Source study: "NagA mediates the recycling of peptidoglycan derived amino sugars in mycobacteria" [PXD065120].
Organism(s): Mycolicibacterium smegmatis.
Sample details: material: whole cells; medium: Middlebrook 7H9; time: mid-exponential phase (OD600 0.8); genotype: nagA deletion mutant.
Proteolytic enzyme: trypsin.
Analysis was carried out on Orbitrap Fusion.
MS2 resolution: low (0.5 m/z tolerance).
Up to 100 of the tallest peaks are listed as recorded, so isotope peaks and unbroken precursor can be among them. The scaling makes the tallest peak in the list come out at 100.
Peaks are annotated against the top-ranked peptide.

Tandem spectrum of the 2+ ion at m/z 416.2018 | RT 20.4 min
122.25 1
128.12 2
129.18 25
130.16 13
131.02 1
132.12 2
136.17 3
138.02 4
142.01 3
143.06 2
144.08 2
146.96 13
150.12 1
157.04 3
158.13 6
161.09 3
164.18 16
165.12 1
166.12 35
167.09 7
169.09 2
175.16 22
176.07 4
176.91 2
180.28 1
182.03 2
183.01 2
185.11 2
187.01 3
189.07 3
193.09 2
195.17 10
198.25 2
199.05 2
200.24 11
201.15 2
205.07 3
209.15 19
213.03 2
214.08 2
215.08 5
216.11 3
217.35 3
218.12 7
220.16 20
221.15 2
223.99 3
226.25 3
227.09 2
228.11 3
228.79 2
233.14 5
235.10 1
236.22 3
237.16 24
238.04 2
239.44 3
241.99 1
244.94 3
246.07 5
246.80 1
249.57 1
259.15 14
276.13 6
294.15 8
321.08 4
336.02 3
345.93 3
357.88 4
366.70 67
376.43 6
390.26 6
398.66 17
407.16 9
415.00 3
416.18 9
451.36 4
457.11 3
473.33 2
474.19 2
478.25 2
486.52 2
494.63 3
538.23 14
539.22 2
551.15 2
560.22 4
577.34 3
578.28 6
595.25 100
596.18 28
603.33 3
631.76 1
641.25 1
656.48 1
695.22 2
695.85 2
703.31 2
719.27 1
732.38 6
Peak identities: y1 +R at 175.16 | y5 at 595.25 | y6 +H at 732.38 | y6(2+) at 366.70 | b2 +VH at 237.16 | b3 +G at 294.15 | y1-NH3 at 158.13 | y2-NH3 at 259.15 | y5-H2O at 577.34 | y5-NH3 at 578.28 | a2 at 209.15 | y4 or b5-H2O at 538.23 | y5 13C at 596.18
Matches:
1. VHGMMTR: 0.99
Modified residues: none | Share of listed intensity explained: 45% | Bonds covered: 4 of 6 | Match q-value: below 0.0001 | Source protein: Peptidase M20 domain-containing protein 2 (MSMEG_1679, A0QT17) | Location: 214-220 | Organism: Mycolicibacterium smegmatis | Measured neutral mass: 830.389 Da | Order not shown by the fragments: M4-T6